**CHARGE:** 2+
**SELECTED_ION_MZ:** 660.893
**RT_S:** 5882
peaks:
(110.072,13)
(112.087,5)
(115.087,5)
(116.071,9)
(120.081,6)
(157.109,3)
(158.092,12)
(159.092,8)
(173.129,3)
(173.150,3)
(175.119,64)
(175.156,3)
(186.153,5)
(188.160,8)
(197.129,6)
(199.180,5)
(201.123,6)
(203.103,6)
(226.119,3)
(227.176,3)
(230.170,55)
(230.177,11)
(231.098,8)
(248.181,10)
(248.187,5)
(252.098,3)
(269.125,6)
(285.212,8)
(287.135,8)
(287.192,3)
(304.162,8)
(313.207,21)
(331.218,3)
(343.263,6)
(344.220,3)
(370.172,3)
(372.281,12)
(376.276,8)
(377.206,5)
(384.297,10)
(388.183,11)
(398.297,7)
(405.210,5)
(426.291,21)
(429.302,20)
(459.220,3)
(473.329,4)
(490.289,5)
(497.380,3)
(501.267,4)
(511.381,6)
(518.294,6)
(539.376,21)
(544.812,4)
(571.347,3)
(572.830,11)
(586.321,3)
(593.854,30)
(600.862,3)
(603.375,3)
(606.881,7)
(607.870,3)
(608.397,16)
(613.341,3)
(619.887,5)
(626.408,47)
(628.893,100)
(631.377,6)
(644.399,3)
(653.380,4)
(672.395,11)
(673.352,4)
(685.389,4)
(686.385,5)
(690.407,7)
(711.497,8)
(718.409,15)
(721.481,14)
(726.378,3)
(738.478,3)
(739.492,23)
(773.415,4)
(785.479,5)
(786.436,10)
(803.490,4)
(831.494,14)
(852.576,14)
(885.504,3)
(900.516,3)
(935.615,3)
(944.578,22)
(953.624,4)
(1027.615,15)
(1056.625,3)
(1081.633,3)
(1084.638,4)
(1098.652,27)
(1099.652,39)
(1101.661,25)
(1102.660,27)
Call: (tmt)-M(ox)LISILTER 99%
PTMs: a TMT 6/10/11-plex tag on the N-terminus and oxidation on M1
Elemental formula: C55[13C]4H106N13[15N]O17S
Calculated mass: 1319.7686 Da
Bond coverage: 8 of 8
Protein match: Annexin A3 (ANXA3, P12429)
Residues: 40-48
Measured neutral mass: 1319.771 Da
Labelled peaks: 112.09 (R-NH3 immonium), 157.11 (y1-H2O), 158.09 (y1-NH3), 175.12 (y1), 230.17 (intact tag), 287.14 (y2-NH3), 304.16 (y2), 377.21 (b1), 388.18 (y3-NH3), 405.21 (y3), 426.29 (b2-CH4SO), 490.29 (b2), 501.27 (y4-NH3), 518.29 (y4), 539.38 (b3-CH4SO), 603.38 (b3), 626.41 (b4-CH4SO), 628.89 (prec-CH4SO++), 631.38 (y5), 672.40 (b4-H2O), 690.41 (b4), 718.41 (y6), 739.49 (b5-CH4SO), 785.48 (b5-H2O), 803.49 (b5), 831.49 (y7), 852.58 (b6-CH4SO), 944.58 (y8), 953.62 (b7-CH4SO)

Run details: Sample organism: Homo sapiens. Recorded for this sample: run type: fraction series; material: cells; fraction: 8. Enzymatic digestion was performed using trypsin. For these measurements the instrument was Q Exactive HF and fragmentation was done by HCD.